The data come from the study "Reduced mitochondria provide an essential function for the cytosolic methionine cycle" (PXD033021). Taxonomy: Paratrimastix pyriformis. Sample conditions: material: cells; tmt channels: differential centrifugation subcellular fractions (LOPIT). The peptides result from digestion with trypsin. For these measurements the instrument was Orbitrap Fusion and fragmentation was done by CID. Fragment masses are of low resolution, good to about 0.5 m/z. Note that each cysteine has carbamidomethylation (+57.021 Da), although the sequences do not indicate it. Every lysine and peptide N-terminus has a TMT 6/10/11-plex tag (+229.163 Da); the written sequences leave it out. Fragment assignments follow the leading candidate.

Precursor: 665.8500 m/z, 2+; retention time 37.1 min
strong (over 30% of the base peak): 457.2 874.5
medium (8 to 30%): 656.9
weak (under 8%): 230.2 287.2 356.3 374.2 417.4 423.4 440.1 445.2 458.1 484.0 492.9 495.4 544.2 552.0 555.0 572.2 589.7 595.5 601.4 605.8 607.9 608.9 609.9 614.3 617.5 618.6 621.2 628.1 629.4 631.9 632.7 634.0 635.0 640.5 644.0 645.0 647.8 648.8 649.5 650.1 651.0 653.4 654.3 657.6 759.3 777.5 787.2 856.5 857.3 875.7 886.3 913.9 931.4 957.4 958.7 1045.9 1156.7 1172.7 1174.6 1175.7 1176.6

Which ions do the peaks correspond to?
* 457.2 = y4
* 572.2 = y5
* 787.2 = y7
* 374.2 = b2
* 445.2 = b3
* 544.2 = b4
* 759.3 = b6
* 874.5 = b7
* 931.4 = b8
* 1156.7 = b10
* 440.1 = y4-NH3
* 656.9 = precursor-H2O^2
* 458.1 = y4 isotope

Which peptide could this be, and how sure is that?
* GSAVTNDGPQR, probability 0.99

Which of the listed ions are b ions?
b2, b3, b4, b6, b7, b8 and b10.